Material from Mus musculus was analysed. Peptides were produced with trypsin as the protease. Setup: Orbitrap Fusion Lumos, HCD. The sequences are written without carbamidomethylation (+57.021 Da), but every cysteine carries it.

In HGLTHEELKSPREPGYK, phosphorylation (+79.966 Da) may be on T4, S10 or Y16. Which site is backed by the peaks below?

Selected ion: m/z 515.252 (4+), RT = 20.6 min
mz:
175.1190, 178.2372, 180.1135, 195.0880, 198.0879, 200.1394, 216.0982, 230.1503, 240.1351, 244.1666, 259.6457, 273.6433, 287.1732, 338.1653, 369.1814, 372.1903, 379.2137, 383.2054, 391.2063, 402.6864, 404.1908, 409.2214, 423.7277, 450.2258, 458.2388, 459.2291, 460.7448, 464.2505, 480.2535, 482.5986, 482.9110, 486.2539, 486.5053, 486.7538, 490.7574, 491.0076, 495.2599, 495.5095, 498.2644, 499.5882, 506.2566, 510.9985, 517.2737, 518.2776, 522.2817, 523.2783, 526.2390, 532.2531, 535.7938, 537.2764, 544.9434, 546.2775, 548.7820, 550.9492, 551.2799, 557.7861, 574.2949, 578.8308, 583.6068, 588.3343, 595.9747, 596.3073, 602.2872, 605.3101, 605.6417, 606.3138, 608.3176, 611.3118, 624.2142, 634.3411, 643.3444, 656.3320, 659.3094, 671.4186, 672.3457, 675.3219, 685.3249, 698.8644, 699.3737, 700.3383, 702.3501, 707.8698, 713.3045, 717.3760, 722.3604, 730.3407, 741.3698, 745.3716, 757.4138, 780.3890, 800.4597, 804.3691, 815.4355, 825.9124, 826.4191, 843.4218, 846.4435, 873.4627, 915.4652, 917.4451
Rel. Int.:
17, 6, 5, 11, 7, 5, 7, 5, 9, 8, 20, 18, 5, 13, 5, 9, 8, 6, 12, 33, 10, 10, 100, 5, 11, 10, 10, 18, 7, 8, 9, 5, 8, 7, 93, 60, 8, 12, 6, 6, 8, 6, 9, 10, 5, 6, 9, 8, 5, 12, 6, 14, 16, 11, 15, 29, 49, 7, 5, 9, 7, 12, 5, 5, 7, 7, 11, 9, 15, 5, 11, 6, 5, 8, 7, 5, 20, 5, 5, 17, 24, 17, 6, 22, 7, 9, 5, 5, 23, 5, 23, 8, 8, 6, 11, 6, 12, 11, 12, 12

S10 fits b5(2+) at 273.6433, b7(2+) at 402.6864 and b5 at 546.2775; the alternative, T4, fails to. Take y7(2+) at 423.7277, y4 at 464.2505 and y7 at 846.4435: this evidence fits S10 and not Y16. Modified at S10: HGLTHEELKS(+79.97)PREPGYK.

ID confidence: almost certain, 99%
Ion assignments: 195.09 = b2, 273.64 = b5(2+), 338.17 = b6(2+), 383.21 = int. PRE, 391.21 = b4-H2O, 402.69 = b7(2+), 409.22 = b4, 423.73 = y7(2+), 450.23 = b8-H2O(2+), 458.24 = y8-H3PO4(2+), 459.23 = b8(2+), 464.25 = y4, 480.25 = int. PREP, 490.76 = precursor-H3PO4(4+), 491.01 = precursor-H3PO4(4+) 13C, 511.00 = precursor-NH3(4+), 522.28 = y9-H3PO4(2+), 523.28 = b9(2+), 532.25 = b13(3+), 537.28 = int. PREPG, 546.28 = b5, 557.79 = b10-H3PO4(2+), 578.83 = y10-H3PO4(2+), 583.61 = b15(3+), 606.31 = b11-H3PO4(2+), 643.34 = y11-H3PO4(2+), 675.32 = b6, 700.34 = int. PREPGY, 707.87 = y12-H3PO4(2+), 804.37 = b7, 825.91 = b15-H3PO4(2+), 826.42 = b15-H3PO4(2+) 13C, 846.44 = y7, 915.47 = y8-H3PO4, 917.45 = b8
Further peaks fit a co-eluting peptide: TNEKEQLQGLNDR (3+), giving 175.12 = y1, 216.10 = b2, 404.19 = y3, 517.27 = y4, 574.29 = y5, 702.35 = y6, 730.34 = b6, 815.44 = y7, 843.42 = b7